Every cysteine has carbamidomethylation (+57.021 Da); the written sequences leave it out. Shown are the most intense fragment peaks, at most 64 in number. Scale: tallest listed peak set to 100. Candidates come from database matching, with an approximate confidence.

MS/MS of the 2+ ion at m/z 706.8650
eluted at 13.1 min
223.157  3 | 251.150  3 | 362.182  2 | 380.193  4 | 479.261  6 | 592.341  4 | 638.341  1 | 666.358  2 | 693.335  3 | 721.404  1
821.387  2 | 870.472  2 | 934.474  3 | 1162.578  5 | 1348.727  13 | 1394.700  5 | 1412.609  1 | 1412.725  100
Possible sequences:
1. HLEVLQNVGM[Oxidation]TR	0.99
PTMs: oxidation on M10 | Molecular formula: C59H101N19O19S | Bond coverage: 6 of 11 | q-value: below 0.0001 | Species: Akkermansia muciniphila | Neutral mass: 1411.715 Da
Matched peaks: 693.34: y6, 821.39: y7, 934.47: y8, 1162.58: y10, 638.34: y11^2+, 251.15: b2, 380.19: b3, 479.26: b4, 592.34: b5, 870.47: y8-CH4SO, 362.18: b3-H2O, 223.16: a2, 1412.73: precursor

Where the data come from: The origin of the sample is Akkermansia muciniphila ATCC BAA-835. Sample details: strain: ATCC BAA-835; treatment: monoculture; medium: BHI base medium; material: cell pellet; time: 24 h. Digested with trypsin. These spectra were measured on timsTOF Pro.